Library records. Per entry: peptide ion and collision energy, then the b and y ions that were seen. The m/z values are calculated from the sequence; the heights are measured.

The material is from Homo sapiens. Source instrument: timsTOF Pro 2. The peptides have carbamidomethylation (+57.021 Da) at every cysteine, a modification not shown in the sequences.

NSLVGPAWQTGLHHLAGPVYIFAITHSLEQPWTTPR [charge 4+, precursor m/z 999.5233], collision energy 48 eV
272.1717 54 y2
315.1663 100 b3
414.2347 43 b4
471.2562 44 b5
660.3464 70 y5
676.3413 79 y11++
726.8651 46 y12++
757.3992 15 y6
783.4072 48 y13++
825.4254 35 b8
885.4577 63 y7
953.4839 35 b9
1014.5003 29 y8
1127.5844 23 y9
1128.5942 31 y19++
1157.1050 65 y20++
1192.6235 61 y21++
1214.6165 12 y10
1215.6395 44 b23++
1272.1815 58 b24++
1317.6949 55 y23++
1351.6753 38 y11
1452.7230 24 y12
1682.8761 14 b16

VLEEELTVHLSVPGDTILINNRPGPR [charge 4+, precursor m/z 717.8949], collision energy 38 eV
213.1598 41 b2
426.2459 44 y4
575.3462 77 y10++
625.8701 66 y11++
713.3716 79 b6
752.4063 98 b14++
760.4206 43 y14++
853.4708 85 y16++
910.0129 85 y17++
978.5423 73 y18++
1028.0765 78 y19++
1030.0697 100 b19++
1078.6003 63 y20++
1250.6627 39 b11

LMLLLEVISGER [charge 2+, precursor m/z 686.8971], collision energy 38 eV
245.1318 22 b2
304.1616 1 y2
358.2159 13 b3
361.1830 3 y3
448.2150 2 y4
471.3000 11 b4
561.2991 22 y5
584.3840 7 b5
660.3675 46 y6
713.4266 5 b6
789.4101 82 y7
812.4950 4 b7
902.4942 100 y8
925.5791 1 b8
1012.6111 1 b9
1015.5782 23 y9
1128.6624 21 y10
1259.7028 2 y11

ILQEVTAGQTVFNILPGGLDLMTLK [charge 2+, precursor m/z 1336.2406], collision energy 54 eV
755.4298 34 b7
940.5098 79 b9
1041.5575 100 b10
1044.5758 97 y10
1140.6260 46 b11
1157.6599 67 y11
1287.6943 45 b12
1627.9054 32 b15

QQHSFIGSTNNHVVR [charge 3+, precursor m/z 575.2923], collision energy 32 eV
373.2558 62 y3
394.1833 54 b3
492.2545 82 y9++
510.3147 40 y4
548.7965 64 y10++
622.3307 41 y11++
624.3576 46 y5
628.2838 23 b5
665.8467 76 y12++
725.8447 96 b13++
734.3762 100 y13++
738.4006 51 y6
741.3679 40 b6
775.3790 35 b14++
839.4482 44 y7
885.4213 27 b8
926.4802 50 y8
983.5017 44 y9
1096.5858 36 y10
1100.5120 22 b10
1243.6542 31 y11
1330.6863 57 y12

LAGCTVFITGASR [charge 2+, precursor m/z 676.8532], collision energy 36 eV
262.1510 15 y2
390.2096 36 y4
402.1806 13 b4
491.2572 8 y5
503.2282 17 b5
602.2966 10 b6
604.3413 31 y6
749.3651 13 b7
751.4097 100 y7
850.4781 43 y8
862.4492 14 b8
951.5258 26 y9
1091.5554 2 b11
1111.5564 4 y10
1168.5779 37 y11
1239.6150 6 y12